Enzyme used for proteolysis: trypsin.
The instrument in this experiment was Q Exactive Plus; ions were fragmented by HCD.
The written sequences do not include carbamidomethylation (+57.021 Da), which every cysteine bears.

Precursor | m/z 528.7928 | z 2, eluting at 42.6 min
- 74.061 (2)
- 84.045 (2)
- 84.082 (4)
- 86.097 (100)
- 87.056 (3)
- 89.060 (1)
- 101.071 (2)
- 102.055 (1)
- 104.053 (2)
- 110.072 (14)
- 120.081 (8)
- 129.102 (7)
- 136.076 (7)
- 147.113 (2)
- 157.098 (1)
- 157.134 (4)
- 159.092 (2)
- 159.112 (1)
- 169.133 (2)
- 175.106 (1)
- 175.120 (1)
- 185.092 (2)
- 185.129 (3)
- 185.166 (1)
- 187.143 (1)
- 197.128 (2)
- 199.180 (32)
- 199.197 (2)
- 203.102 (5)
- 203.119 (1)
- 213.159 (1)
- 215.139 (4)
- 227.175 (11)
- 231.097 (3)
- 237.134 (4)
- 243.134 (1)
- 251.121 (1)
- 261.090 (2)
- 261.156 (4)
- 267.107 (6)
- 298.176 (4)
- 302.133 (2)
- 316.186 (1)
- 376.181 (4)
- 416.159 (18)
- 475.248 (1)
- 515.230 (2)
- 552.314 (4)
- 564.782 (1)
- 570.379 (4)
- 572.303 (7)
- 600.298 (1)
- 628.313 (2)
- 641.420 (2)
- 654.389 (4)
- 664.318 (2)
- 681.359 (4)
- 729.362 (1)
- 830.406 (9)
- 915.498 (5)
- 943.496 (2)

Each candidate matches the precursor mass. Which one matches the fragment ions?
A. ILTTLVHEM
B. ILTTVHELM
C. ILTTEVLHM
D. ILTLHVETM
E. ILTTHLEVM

Answer: A

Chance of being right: 0.99
Ions assigned:
416.159,y3 +HEM
515.230,y4 +V
628.313,y5 +L
729.362,y6 +T
830.406,y7 +T
943.496,y8 +L
227.175,b2 +IL
641.420,b6
261.090,y2-H2O
199.180,a2
175.106,internal TT-CO
185.092,internal TT-H2O
185.166,internal LV-CO
187.143,internal LT-CO
197.128,internal LT-H2O
203.102,internal TT
213.159,internal LV
215.139,internal LT
237.134,internal VH
267.107,internal HE
298.176,internal LTT-H2O
316.186,internal LTT
74.061,immonium T
84.045,immonium E-H2O
86.097,immonium L/I
102.055,immonium E
104.053,immonium M
110.072,immonium H